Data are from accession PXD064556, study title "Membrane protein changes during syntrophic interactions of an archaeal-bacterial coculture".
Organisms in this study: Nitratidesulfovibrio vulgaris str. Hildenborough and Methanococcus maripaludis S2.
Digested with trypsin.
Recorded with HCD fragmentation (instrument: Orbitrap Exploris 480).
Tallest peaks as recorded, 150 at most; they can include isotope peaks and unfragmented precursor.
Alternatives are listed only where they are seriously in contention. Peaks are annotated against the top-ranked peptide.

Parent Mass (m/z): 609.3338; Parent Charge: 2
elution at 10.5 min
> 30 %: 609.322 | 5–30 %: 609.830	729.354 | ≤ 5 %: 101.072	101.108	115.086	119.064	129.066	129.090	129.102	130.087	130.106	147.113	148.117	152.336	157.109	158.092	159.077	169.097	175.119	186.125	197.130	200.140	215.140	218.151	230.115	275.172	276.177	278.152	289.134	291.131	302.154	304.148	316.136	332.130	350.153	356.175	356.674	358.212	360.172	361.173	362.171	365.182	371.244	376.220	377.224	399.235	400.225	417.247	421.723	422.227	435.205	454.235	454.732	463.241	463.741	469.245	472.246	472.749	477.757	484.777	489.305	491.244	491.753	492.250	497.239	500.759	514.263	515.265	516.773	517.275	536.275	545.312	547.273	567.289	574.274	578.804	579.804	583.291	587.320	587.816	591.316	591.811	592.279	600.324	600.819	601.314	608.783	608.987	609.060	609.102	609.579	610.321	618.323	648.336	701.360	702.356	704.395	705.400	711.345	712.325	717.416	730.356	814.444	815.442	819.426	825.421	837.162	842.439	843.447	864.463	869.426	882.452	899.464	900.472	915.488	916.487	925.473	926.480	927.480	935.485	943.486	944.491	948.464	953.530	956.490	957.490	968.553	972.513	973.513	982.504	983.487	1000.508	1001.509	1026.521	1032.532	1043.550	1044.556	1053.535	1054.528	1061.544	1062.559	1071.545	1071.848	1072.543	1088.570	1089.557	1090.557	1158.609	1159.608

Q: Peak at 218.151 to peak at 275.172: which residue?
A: Gap: 57.021 | Match: glycine (G) | Residue mass: 57.021

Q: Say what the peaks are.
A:
| m/z | ion |
|---|---|
| 101.07 | immonium Q |
| 101.11 | immonium K |
| 129.07 | GA internal |
| 129.10 | y1-H2O |
| 130.09 | y1-NH3 |
| 130.11 | y1-H2O M+1 |
| 147.11 | y1 |
| 148.12 | y1 M+1 |
| 159.08 | TG internal |
| 197.13 | IT-H2O internal |
| 200.14 | y2-H2O |
| 215.14 | IT internal |
| 218.15 | y2 |
| 230.12 | TGA internal |
| 275.17 | y3 |
| 276.18 | y3 M+1 |
| 356.18 | b6-H2O²⁺ |
| 356.67 | b6-H2O²⁺ M+1 |
| 358.21 | y4-H2O |
| 365.18 | b6²⁺ |
| 371.24 | a3 |
| 376.22 | y4 |
| 377.22 | y4 M+1 |
| 399.24 | b3 |
| 421.72 | b7²⁺ |
| 422.23 | b7²⁺ M+1 |
| 463.24 | b8-H2O²⁺ |
| 463.74 | b8-H2O²⁺ M+1 |
| 472.25 | b8²⁺ |
| 472.75 | b8²⁺ M+1 |
| 489.31 | y5 |
| 491.75 | b9-H2O²⁺ |
| 492.25 | b9-H2O²⁺ M+1 |
| 497.24 | b4-NH3 |
| 500.76 | b9²⁺ |
| 514.26 | b4 |
| 515.27 | b4 M+1 |
| 536.28 | b10²⁺ |
| 600.32 | prec-H2O²⁺ |
| 600.82 | prec-NH3²⁺ |
| 701.36 | a6 |
| 704.40 | y7 |
| 705.40 | y7 M+1 |
| 711.35 | b6-H2O |
| 712.33 | b6-NH3 |
| 729.35 | b6 |
| 730.36 | b6 M+1 |
| 814.44 | a7 |
| 815.44 | a7 M+1 |
| 819.43 | y8 |
| 842.44 | b7 |
| 843.45 | b7 M+1 |
| 915.49 | a8 |
| 916.49 | a8 M+1 |
| 925.47 | b8-H2O |
| 926.48 | b8-H2O M+1 |
| 927.48 | b8-H2O M+2 |
| 943.49 | b8 |
| 944.49 | b8 M+1 |
| 948.46 | y9 |
| 972.51 | a9 |
| 973.51 | a9 M+1 |
| 982.50 | b9-H2O |
| 983.49 | b9-NH3 |
| 1000.51 | b9 |
| 1001.51 | b9 M+1 |
| 1043.55 | a10 |
| 1044.56 | a10 M+1 |
| 1053.54 | b10-H2O |
| 1061.54 | y10 |
| 1071.55 | b10 |
| 1072.54 | b10 M+1 |

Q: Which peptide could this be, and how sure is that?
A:
1. RLEDSQITGAK 99%